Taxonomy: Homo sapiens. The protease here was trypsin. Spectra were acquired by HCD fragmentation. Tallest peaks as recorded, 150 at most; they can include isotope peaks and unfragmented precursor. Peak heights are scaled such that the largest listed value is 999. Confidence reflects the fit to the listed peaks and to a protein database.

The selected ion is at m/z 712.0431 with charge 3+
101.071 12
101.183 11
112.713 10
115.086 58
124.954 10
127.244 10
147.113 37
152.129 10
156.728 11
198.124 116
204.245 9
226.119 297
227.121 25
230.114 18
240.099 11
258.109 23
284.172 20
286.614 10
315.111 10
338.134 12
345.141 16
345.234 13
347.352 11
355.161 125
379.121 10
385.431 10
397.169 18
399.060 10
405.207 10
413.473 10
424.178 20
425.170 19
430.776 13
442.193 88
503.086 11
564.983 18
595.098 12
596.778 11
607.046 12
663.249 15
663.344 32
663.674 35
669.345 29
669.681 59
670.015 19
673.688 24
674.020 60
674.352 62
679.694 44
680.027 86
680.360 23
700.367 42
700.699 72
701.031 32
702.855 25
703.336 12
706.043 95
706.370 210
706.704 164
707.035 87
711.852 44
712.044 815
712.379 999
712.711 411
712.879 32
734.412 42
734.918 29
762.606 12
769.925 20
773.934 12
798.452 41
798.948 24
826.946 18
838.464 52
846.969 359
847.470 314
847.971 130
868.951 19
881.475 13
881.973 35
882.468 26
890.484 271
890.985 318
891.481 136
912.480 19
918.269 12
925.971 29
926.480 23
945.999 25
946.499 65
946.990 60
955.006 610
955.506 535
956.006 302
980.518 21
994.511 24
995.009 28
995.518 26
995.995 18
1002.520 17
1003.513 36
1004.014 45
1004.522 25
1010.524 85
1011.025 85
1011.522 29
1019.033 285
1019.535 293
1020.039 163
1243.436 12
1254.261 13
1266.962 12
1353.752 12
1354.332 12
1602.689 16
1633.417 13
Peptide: PQESPGAPSRTYNRVPLHK
Reliability: 99%
Modified residues: none
Molecular formula: C93H148N30O28
Calculated monoisotopic mass: 2133.1079 Da
Cleavages seen: 8 of 18
Protein: Protein FAM162A (FAM162A, Q96A26)
Measured neutral mass: 2133.107 Da
Residues whose order the peaks leave open: P5-G6, P8-L17
Ions assigned:
ion	m/z
imm Q	101.071
y_1	147.113
a_2	198.124
b_2	226.119
b_2 M+1	227.121
internal-QE-28	230.114
internal-QE-18	240.099
internal-QE	258.109
y_2	284.172
b_3-17	338.134
internal-QES	345.141
b_3	355.161
b_4-18	424.178
b_4-17	425.170
b_4	442.193
y_18(3+)	679.694
y_18(3+) M+1	680.027
y_18(3+) M+2	680.360
prec-18(3+)	706.043
prec-17(3+)	706.370
prec-17(3+) M+1	706.704
prec-17(3+) M+2	707.035
prec(3+)	712.044
prec(3+) M+1	712.379
prec(3+) M+2	712.711
y_12(2+)	734.412
y_12(2+) M+1	734.918
y_13(2+)	769.925
y_15(2+)	846.969
y_15(2+) M+1	847.470
y_15(2+) M+2	847.971
y_16-18(2+)	881.475
y_16-17(2+)	881.973
y_16-17(2+) M+1	882.468
y_16(2+)	890.484
y_16(2+) M+1	890.985
y_16(2+) M+2	891.481
b_17(2+)	925.971
b_17(2+) M+1	926.480
y_17-18(2+)	945.999
y_17-17(2+)	946.499
y_17(2+)	955.006
y_17(2+) M+1	955.506
y_17(2+) M+2	956.006
b_18(2+)	994.511
b_18(2+) M+1	995.009
b_18(2+) M+2	995.518
y_18-17(2+)	1010.524
y_18-17(2+) M+1	1011.025
y_18-17(2+) M+2	1011.522
y_18(2+)	1019.033
y_18(2+) M+1	1019.535
y_18(2+) M+2	1020.039